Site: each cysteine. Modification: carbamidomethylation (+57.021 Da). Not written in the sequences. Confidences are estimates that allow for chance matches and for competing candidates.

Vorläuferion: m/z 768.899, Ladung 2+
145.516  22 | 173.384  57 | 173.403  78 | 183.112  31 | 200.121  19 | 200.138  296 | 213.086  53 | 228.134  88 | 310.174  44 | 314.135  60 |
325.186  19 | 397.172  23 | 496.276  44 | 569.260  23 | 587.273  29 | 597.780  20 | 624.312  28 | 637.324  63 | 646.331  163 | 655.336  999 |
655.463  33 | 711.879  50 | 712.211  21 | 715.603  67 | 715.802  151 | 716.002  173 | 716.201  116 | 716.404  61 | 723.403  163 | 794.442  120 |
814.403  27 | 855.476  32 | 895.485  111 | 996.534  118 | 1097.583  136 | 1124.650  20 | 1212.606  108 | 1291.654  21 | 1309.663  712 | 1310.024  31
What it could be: not identified

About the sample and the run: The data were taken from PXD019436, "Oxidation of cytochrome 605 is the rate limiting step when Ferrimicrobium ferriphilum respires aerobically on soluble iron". The sample was taken from Ferrimicrobium acidiphilum DSM 19497. Sample details: run type: fraction series; strain: DSM 19497; material: cells; fraction: basic reverse phase fraction 07. Digestion protease: trypsin. The fragmentation method was HCD, and the measurements were made on Orbitrap Fusion.